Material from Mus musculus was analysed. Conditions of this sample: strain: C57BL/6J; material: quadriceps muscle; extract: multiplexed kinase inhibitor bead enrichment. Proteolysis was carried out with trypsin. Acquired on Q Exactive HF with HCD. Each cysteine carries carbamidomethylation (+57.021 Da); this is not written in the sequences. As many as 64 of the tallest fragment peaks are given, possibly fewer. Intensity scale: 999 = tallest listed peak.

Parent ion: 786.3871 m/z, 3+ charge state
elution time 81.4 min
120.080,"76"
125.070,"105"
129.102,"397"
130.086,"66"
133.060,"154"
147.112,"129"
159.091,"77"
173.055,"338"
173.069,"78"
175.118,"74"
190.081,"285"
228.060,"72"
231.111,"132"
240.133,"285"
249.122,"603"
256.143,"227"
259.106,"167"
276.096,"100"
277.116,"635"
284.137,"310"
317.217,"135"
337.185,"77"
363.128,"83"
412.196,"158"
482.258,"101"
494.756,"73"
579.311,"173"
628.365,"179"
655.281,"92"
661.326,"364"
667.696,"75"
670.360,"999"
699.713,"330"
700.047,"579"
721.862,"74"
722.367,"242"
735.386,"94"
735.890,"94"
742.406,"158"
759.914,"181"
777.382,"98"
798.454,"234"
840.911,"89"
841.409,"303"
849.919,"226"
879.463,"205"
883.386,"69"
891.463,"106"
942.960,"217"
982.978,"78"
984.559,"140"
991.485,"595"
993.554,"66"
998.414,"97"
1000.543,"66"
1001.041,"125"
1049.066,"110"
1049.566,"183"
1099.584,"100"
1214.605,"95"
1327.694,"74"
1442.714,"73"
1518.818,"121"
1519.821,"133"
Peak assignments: 175.118 [y1]; 670.360 [y6]; 798.454 [y7]; 984.559 [y9]; 1099.584 [y10]; 1214.605 [y11]; 1327.694 [y12]; 1442.714 [y13]; 721.862 [y13^2]; 849.919 [y15^2]; 942.960 [y16^2]; 991.485 [y17^2]; 661.326 [y17^3]; 277.116 [b2]; 777.382 [y14-NH3^2]; 840.911 [y15-H2O^2]; 841.409 [y15-NH3^2]; 982.978 [y17-NH3^2]; 259.106 [b2-H2O]; 249.122 [a2]; 256.143 [PW-CO internal]; 284.137 [PW internal]; 412.196 [PWQ internal]; 655.281 [PWQQD internal]; 120.080 [imm(F)]; 159.091 [imm(W)]
Suggested sequence: EFVPWQQDLDDSVKPAQQAR
Est. probability: 0.99
Modifications: none; Theoretical neutral mass: 2356.1448 Da; Intensity explained: 51%; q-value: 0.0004; Species: Mus musculus; Neutral mass: 2356.139 Da; Residues the ladder does not order: E1-F2, S12-V13, P15-A19